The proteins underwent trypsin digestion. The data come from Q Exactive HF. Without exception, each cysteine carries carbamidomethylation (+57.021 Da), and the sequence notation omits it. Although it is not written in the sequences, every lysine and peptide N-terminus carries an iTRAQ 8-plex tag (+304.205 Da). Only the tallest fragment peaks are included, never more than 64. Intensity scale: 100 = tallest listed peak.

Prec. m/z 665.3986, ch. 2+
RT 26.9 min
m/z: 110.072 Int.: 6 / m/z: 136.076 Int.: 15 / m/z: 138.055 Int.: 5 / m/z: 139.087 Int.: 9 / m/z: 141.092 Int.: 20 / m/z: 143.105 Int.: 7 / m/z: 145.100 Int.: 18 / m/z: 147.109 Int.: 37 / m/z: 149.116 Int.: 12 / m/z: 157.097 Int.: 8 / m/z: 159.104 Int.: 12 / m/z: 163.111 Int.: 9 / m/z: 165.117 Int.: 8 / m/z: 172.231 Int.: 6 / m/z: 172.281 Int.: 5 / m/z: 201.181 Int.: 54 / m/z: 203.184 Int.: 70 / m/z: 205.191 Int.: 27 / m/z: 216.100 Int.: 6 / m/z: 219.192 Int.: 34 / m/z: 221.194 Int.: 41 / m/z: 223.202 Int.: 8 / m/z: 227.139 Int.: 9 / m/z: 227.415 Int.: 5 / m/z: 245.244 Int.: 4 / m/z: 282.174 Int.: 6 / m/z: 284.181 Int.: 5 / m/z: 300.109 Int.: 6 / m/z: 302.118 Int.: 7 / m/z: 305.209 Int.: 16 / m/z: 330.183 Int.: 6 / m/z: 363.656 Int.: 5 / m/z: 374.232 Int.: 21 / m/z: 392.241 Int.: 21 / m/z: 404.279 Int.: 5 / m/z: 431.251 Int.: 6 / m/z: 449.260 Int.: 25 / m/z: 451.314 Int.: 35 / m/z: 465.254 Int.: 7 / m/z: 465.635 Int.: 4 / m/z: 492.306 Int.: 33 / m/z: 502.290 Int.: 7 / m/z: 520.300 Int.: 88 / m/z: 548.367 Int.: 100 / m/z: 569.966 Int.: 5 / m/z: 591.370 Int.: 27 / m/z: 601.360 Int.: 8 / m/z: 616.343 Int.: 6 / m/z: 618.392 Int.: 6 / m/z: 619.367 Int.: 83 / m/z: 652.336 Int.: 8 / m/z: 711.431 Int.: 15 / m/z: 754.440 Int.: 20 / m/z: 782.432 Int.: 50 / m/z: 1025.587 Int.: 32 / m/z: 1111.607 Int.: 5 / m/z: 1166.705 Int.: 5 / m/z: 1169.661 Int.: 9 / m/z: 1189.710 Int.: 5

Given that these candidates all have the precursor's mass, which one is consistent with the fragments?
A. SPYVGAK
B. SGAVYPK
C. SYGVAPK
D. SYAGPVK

Option: B; peptide: SGAVYPK. Looking at matched b and y ions, we get 2 for A, 8 for B, 4 for C and 2 for D.

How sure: confident, 99%
Ions assigned: 136.08 imm Y, 305.21 whole tag, 392.24 b1, 431.25 b2-18, 449.26 b2, 451.31 y1, 492.31 a3, 502.29 b3-18, 520.30 b3, 548.37 y2, 591.37 a4, 601.36 b4-18, 619.37 b4, 711.43 y3, 782.43 b5